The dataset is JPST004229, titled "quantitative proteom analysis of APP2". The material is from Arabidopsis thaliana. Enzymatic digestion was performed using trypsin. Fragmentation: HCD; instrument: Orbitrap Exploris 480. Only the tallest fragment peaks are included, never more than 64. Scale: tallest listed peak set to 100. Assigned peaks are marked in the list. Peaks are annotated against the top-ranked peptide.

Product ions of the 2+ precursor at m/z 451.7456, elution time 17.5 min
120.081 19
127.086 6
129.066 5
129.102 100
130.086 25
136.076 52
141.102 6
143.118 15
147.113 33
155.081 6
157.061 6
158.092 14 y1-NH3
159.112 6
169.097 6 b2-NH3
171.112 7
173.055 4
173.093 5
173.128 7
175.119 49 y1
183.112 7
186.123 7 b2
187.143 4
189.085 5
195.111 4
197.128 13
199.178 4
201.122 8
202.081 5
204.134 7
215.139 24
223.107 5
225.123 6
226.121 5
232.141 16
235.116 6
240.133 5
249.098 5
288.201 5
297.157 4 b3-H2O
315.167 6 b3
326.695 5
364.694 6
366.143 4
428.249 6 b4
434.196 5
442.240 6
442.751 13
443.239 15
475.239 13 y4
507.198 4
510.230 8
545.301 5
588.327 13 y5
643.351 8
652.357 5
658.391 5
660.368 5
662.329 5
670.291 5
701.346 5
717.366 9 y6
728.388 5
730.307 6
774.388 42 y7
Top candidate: KGEIGGWR, probability 99%
Modifications: none
Chemical formula: C40H63N13O11
Calculated mass: 901.4770 Da
Precursor mass error: -0.4 ppm
Intensity explained: 23%
Backbone bonds with an ion: 5 of 7
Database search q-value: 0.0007
Observed mass: 901.477 Da